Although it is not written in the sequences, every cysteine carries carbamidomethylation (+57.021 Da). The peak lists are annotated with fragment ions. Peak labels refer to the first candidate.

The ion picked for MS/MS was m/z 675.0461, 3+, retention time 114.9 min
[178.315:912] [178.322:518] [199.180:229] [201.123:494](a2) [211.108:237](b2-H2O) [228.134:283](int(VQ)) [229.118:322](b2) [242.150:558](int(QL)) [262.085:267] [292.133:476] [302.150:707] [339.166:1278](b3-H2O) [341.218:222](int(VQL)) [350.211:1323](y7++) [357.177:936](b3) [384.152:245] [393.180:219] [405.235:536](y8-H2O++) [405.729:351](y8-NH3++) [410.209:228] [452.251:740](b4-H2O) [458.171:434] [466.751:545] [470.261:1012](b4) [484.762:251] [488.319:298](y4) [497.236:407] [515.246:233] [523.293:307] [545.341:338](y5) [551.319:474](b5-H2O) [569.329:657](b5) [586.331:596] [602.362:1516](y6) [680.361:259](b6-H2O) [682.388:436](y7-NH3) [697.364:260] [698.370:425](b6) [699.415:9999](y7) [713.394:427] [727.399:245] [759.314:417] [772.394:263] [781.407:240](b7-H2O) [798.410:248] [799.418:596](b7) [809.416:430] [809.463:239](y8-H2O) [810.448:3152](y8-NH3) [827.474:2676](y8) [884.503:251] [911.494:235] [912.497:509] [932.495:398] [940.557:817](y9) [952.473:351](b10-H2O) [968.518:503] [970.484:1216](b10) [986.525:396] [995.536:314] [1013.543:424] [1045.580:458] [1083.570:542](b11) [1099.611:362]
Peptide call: EVQLVETGGGLIQPGGSLRL, near certain, 99%
Calculated mass: 2022.1110 Da | Precursor mass error: +2.7 ppm | Matched intensity: 72% | Bond coverage: 13 of 19 | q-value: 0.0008

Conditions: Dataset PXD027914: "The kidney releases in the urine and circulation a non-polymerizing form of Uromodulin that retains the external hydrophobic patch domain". Species: Homo sapiens. The peptides result from digestion with chymotrypsin. Fragment ions were generated by HCD.